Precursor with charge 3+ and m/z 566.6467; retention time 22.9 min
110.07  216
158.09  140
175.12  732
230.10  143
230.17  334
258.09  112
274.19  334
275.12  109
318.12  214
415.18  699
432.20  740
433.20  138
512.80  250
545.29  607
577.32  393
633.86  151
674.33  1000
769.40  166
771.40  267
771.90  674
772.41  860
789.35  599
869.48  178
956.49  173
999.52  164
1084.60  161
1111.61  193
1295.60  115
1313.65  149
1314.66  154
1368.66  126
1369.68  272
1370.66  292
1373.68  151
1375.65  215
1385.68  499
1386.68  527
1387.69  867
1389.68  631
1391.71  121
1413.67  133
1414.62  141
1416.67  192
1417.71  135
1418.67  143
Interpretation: [TMTpro]-GK[TMTpro]DDEIPC[Carbamidomethyl]R
Estimated confidence: 0.99
Close rivals: none
Modifications: a TMTpro tag on the N-terminus, a TMTpro tag on K2 and carbamidomethylation on C8
Molecular formula: C59[13C]14H122N16[15N]4O23S
Precursor error: +7.0 ppm
Protein match: Disks large-associated protein 1 (Dlgap1, Q9D415)
Residues: 338-346
Taxon: Mus musculus
Order taken from the database: G1-D3, P7-C8
Peak labels:
- 674.33: y5
- 432.20: y3
- 175.12: y1
- 415.18: y3-NH3
- 545.29: y4
- 789.35: y6
- 577.32: b5^2
- 512.80: b4^2
- 318.12: y2-NH3
- 633.86: b6^2
- 158.09: y1-NH3

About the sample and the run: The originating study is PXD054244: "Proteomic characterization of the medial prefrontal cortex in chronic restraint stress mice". The biological material was derived from Mus musculus. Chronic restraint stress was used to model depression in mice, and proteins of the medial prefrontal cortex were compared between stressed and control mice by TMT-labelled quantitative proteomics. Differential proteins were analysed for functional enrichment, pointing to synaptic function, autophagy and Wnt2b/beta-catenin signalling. Conditions of this sample: material: medial prefrontal cortex. Enzymatic digestion was performed using trypsin. Instrument of acquisition: Orbitrap Fusion Lumos.